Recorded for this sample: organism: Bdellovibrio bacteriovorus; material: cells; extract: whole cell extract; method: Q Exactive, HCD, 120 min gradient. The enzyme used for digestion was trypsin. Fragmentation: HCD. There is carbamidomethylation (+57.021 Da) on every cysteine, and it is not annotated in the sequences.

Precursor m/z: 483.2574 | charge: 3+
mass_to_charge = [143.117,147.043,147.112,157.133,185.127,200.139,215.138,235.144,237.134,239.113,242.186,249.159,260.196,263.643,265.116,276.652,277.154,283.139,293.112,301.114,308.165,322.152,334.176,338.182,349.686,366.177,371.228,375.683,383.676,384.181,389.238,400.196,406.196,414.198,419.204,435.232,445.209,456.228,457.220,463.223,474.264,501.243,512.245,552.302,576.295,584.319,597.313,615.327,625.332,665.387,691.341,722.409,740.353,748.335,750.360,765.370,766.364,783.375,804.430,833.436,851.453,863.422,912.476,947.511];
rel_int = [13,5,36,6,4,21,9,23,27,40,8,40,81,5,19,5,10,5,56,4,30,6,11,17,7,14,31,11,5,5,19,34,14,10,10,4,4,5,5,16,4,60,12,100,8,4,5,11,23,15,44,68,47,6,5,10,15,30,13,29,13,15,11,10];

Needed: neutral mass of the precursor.
Using (m/z − 1.00728) × 3, the mass is 1446.750 Da.

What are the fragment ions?
552.302 → y4
260.196 → y2
722.409 → y6
501.243 → b4
293.112 → internal-YE
239.113 → internal-HT
249.159 → internal-IY-CO
147.112 → y1
400.196 → b3
371.228 → y3-H2O
783.375 → b7
833.436 → y7-NH3
237.134 → internal-VH
235.144 → a2
389.238 → y3
265.116 → internal-YE-CO
338.182 → internal-VHT
665.387 → y5
406.196 → internal-IYE
334.176 → internal-GIY
947.511 → y8
765.370 → b7-H2O
277.154 → internal-IY
242.186 → y2-H2O
276.652 → y4^2
383.676 → b7-NH3^2
283.139 → internal-PQG
474.264 → y8^2
435.232 → internal-VHTP

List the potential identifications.
1) YVHTPQGIYELK | very strong, 99%

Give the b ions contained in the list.
b3, b4 and b7.